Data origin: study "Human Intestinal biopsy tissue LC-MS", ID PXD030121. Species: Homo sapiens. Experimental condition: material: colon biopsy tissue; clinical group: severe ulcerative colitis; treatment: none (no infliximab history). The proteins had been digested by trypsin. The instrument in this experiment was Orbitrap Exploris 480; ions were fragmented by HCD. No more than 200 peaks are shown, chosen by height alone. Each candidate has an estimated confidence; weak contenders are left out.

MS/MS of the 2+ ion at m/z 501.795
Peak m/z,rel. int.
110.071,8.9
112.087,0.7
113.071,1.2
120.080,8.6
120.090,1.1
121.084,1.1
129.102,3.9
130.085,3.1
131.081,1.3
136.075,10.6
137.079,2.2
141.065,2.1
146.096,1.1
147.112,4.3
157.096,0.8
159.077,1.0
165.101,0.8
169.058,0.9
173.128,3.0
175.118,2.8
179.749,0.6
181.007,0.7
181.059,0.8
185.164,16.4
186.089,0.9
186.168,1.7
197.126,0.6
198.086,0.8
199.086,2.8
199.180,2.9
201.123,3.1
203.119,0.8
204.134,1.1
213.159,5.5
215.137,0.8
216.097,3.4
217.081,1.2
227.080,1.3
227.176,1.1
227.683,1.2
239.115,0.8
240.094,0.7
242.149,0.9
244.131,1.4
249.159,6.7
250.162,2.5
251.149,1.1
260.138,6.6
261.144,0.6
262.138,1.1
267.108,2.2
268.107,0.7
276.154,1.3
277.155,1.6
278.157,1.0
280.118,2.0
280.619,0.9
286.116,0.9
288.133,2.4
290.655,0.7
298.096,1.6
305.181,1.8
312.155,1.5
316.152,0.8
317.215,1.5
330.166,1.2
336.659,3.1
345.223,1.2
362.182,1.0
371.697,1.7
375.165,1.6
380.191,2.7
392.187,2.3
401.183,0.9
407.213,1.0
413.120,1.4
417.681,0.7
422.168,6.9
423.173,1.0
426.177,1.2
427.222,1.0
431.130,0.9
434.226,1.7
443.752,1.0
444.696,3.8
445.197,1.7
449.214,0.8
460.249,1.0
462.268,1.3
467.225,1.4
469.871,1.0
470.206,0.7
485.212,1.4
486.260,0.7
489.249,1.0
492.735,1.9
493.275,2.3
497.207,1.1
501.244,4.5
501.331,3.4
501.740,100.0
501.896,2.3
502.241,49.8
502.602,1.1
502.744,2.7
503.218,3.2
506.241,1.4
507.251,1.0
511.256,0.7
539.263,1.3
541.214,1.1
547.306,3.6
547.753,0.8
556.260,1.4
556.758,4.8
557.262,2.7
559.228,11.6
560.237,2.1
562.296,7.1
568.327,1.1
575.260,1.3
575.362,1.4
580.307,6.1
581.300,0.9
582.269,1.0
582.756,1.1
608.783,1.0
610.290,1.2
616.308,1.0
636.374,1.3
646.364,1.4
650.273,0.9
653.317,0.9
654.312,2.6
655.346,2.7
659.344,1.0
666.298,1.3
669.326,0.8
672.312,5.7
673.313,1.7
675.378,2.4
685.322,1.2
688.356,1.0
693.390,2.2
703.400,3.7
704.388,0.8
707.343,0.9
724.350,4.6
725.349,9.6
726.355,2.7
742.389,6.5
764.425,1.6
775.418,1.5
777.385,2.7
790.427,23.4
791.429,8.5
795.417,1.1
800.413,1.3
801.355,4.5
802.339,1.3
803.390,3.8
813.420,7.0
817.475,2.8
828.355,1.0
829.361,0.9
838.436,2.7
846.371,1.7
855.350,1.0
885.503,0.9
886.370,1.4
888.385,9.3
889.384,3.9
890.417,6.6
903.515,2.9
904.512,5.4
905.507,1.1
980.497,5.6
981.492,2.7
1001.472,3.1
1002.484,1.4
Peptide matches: {"VLSGVLEASK": 0.99}
Molecular formula: C44H79N11O15
Backbone bonds with an ion: 7 of 9
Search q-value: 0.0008
Protein: Coiled-coil domain-containing protein 88B (CCDC88B, A6NC98)
Location: 358-367
Species: Homo sapiens
Residues whose order the peaks leave open: G4-V5, A8-S9
Fragment annotation: y1-H2O 129.102 | y1-NH3 130.085 | y1 147.112 | a2 185.164 | a2 13C 186.168 | b2 213.159 | internal SGV 244.131 | y3 305.181 | y4 434.226 | precursor-NH3^2+ 493.275 | y5 547.306 | y7 703.400 | y8 790.427 | y8 13C 791.429 | y9-H2O 885.503 | y9 903.515
Looks chimeric with: HELLSLASSNHLGK, charge 3, m/z 502.61; its peaks: y2 204.134 | b2 267.108 | y3 317.215 | b3 380.191 | b5 580.307 | y6 655.346 | b6 693.390 | b7 764.425 | y8 813.420